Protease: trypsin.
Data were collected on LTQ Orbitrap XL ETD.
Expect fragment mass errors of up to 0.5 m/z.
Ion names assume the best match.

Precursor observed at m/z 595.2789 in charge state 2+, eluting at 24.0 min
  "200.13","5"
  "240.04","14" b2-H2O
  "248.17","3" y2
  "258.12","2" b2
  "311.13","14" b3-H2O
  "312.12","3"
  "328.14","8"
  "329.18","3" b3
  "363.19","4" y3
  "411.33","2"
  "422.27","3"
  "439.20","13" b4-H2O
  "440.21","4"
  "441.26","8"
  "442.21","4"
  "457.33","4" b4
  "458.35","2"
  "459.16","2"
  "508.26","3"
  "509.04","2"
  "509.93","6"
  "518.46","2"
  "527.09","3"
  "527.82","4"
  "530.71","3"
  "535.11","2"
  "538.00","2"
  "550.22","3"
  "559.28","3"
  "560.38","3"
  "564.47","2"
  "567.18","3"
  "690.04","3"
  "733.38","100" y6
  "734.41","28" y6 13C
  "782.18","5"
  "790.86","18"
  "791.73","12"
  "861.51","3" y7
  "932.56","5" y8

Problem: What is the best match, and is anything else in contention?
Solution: EQAQPC[Carbamidomethyl]LDTK
Probability: 99%

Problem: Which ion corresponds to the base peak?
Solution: Identity of m/z 733.38: y6 - the last 6 residues (PCLDTK), charge 1+.

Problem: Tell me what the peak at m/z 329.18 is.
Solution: That's b3 at m/z 329.18, in other words the first 3 residues (EQA), charge 1+.